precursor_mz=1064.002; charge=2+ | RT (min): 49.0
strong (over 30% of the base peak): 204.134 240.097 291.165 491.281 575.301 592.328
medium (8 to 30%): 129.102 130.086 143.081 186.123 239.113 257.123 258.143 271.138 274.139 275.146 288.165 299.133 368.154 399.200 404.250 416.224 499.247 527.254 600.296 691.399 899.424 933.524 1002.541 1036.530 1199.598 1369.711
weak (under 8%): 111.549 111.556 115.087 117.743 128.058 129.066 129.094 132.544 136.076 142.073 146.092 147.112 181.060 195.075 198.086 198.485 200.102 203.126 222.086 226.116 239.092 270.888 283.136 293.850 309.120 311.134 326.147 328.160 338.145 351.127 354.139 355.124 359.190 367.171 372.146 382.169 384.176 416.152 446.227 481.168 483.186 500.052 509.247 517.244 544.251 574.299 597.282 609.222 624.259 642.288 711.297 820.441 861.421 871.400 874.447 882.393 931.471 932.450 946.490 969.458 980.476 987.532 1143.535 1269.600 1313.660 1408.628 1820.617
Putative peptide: (carb)-AQQQDSGLYC(cam)LEVTSISGK, confident, 99%
Mods: carbamylation on the N-terminus and carbamidomethylation on C10; Monoisotopic mass: 2125.9950 Da; Matched intensity: 48%; Backbone bonds with an ion: 11 of 18; Protein: Natural killer cell receptor 2B4 (CD244, Q9BZW8); Protein's organism: Homo sapiens; Residues the ladder does not order: A1-G7, Y9-C10
Labelled peaks: y5 = 491.281, y3 = 291.165, y6-NH3 = 575.301, y6 = 592.328, y2 = 204.134, int(QQ) = 257.123, y4 = 404.250, y7 = 691.399, y1-H2O = 129.102, y2-H2O = 186.123, y1-NH3 = 130.086, y3-NH3 = 274.139, int(SGL) = 258.143, y12 = 1369.711, y9 = 933.524, y8 = 820.441, y1 = 147.112, b3-NH3 = 354.139, immonium Y = 136.076, b8 = 871.400

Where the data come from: Organism of origin: Homo sapiens. Precursor fragmentation: HCD.